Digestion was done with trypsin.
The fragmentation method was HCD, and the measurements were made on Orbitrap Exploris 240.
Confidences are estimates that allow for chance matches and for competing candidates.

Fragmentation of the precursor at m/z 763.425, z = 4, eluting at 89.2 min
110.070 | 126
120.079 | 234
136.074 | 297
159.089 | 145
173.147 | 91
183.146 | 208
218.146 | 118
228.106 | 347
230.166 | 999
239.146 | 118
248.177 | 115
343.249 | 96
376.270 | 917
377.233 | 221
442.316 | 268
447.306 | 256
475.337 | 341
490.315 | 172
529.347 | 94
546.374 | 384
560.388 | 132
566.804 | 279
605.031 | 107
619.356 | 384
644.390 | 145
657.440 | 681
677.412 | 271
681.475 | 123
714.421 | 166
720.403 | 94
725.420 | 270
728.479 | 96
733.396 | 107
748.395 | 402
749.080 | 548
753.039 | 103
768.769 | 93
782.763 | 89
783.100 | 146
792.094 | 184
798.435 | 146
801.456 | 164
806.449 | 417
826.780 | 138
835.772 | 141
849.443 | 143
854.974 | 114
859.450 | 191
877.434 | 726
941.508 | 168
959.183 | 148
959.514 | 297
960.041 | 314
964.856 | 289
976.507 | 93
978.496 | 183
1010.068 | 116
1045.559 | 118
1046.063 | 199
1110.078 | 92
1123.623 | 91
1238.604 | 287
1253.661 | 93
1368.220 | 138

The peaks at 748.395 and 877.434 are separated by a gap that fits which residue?
A gap of 129.039 fits glutamate (E), residue mass 129.043.

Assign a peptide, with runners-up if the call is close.
1. [TMT6plex]-FLEEEVRPLLK[TMT6plex]PYGN[Deamidated]EMAVK[TMT6plex] (98%)

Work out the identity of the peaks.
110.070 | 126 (unassigned)
120.079 | 234 (immonium F)
136.074 | 297 (immonium Y)
159.089 | 145 (unassigned)
173.147 | 91 (unassigned)
183.146 | 208 (unassigned)
218.146 | 118 (unassigned)
228.106 | 347 (unassigned)
230.166 | 999 (tag ion)
239.146 | 118 (unassigned)
248.177 | 115 (unassigned)
343.249 | 96 (unassigned)
376.270 | 917 (y1)
377.233 | 221 (b1)
442.316 | 268 (unassigned)
447.306 | 256 (unassigned)
475.337 | 341 (y2)
490.315 | 172 (b2)
529.347 | 94 (y3-NH3)
546.374 | 384 (y3)
560.388 | 132 (unassigned)
566.804 | 279 (b7(2+))
605.031 | 107 (b11(3+))
619.356 | 384 (b3)
644.390 | 145 (unassigned)
657.440 | 681 (unassigned)
677.412 | 271 (y4)
681.475 | 123 (internal PLLK[TMT6plex])
714.421 | 166 (unassigned)
720.403 | 94 (a4)
725.420 | 270 (y15(3+))
728.479 | 96 (unassigned)
733.396 | 107 (unassigned)
748.395 | 402 (b4)
749.080 | 548 (b15(3+))
753.039 | 103 (unassigned)
768.769 | 93 (unassigned)
782.763 | 89 (unassigned)
783.100 | 146 (unassigned)
792.094 | 184 (b16(3+))
798.435 | 146 (y10(2+))
801.456 | 164 (unassigned)
806.449 | 417 (y5)
826.780 | 138 (unassigned)
835.772 | 141 (b17(3+))
849.443 | 143 (a5)
854.974 | 114 (y11(2+))
859.450 | 191 (b18(3+))
877.434 | 726 (b5)
941.508 | 168 (unassigned)
959.183 | 148 (unassigned)
959.514 | 297 (unassigned)
960.041 | 314 (y13(2+))
964.856 | 289 (unassigned)
976.507 | 93 (b6)
978.496 | 183 (y7)
1010.068 | 116 (unassigned)
1045.559 | 118 (unassigned)
1046.063 | 199 (unassigned)
1110.078 | 92 (unassigned)
1123.623 | 91 (unassigned)
1238.604 | 287 (y9)
1253.661 | 93 (unassigned)
1368.220 | 138 (unassigned)

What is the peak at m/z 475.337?
The identity of the m/z 475.337 peak is y2: the last 2 residues (VK), charge 1+.

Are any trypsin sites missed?
No.